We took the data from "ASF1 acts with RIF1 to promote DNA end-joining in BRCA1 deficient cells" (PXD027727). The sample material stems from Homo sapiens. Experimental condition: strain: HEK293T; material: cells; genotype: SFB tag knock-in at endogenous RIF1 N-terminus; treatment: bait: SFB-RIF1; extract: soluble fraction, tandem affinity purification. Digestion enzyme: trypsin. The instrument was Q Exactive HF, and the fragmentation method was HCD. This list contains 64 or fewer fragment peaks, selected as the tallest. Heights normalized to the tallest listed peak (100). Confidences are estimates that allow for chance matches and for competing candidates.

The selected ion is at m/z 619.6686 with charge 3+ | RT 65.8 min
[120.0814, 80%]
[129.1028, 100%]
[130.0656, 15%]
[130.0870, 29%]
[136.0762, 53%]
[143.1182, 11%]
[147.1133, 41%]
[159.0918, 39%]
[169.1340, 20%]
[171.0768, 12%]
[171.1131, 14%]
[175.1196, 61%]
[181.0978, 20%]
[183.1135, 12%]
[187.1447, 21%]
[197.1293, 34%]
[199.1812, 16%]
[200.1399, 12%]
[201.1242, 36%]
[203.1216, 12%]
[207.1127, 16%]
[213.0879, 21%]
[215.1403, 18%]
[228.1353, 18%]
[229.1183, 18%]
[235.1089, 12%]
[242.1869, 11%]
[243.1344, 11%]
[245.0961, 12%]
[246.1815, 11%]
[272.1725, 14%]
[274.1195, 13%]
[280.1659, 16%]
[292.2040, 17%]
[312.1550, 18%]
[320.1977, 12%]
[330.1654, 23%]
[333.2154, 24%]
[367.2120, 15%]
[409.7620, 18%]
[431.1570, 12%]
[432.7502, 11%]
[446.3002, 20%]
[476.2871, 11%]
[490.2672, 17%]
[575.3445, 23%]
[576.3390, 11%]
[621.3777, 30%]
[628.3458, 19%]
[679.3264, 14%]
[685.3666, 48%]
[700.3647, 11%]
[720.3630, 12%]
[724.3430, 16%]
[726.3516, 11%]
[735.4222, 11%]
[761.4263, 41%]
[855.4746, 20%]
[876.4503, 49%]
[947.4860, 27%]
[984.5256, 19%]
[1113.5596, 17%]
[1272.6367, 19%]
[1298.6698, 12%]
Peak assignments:
  129.10 y1-H2O
  130.09 y1-NH3
  147.11 y1
  159.09 imm(W)
  181.10 b2-CH4SO
  215.14 y4-NH3++
  245.10 b2
  246.18 y2
  280.17 b3-CH4SO
  312.16 ELS-H2O internal
  330.17 ELS internal
  333.22 y3
  431.16 N[+0.9840]WE internal
  446.30 y4
  575.34 y5
  761.43 y6
  855.47 y15++
  876.45 y7
  947.49 y8
  1272.64 y11
Leading candidate: M[+15.9949]PVIKPDIAN[+0.9840]WELSVK, probability 95%
PTMs: oxidation on M1 and deamidation on N10; Formula: C85H137N19O25S; Precursor mass error: +4.6 ppm; Share of listed intensity explained: 39%; Bonds covered: 11 of 15; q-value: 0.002; Protein: Propionyl-CoA carboxylase alpha chain, mitochondrial (PCCA, P05165); Protein's organism: Homo sapiens; Observed mass: 1855.984 Da; Stretches of unproven order: V3-K5, P6-I8